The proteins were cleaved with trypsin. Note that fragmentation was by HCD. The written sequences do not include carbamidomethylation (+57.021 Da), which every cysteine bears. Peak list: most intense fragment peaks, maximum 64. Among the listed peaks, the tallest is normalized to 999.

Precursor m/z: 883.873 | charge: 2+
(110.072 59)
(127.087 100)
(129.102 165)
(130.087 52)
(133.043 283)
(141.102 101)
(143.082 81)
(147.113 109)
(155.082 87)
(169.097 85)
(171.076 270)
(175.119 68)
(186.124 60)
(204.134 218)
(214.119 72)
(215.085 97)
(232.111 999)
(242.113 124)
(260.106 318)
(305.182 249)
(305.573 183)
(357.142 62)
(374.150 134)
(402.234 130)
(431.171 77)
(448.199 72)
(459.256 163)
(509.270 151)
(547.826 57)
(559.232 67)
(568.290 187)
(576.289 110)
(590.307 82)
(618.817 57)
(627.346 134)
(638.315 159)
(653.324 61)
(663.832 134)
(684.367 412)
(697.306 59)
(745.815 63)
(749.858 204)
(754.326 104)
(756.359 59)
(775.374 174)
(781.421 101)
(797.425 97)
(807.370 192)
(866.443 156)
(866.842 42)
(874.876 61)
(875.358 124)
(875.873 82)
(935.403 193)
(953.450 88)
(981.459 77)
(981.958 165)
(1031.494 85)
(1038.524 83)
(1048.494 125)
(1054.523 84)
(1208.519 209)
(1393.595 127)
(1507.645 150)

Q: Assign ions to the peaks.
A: {"y1": 147.113, "y2": 204.134, "y3": 305.182, "y5": 509.270, "y6": 638.315, "y7": 775.374, "y8": 935.403, "y9": 1048.494, "y10": 1208.519, "y12": 1393.595, "y12++": 697.306, "y13": 1507.645, "y13++": 754.326, "b2": 260.106, "b3": 374.150, "b4": 431.171, "b5": 559.232, "y1-H2O": 129.102, "y1-NH3": 130.087, "y2-H2O": 186.124, "y13-NH3++": 745.815, "a1": 133.043, "a2": 232.111, "p-H2O++": 874.876, "p-NH3++": 875.358, "internal VN": 214.119, "imm(H)": 110.072, "p-NH3++ 13C": 875.873}

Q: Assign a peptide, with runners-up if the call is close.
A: CVNGQCICHEGFTGK
Probability correct: 99%

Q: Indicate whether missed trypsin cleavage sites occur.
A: Missed cleavages: none.

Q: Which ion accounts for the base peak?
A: Ion a2 is the peak at m/z 232.111: the first 2 residues (CV), charge 1+, minus CO.

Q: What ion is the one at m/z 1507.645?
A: m/z 1507.645 is identified as y13, representing the last 13 residues (NGQCICHEGFTGK), charge 1+.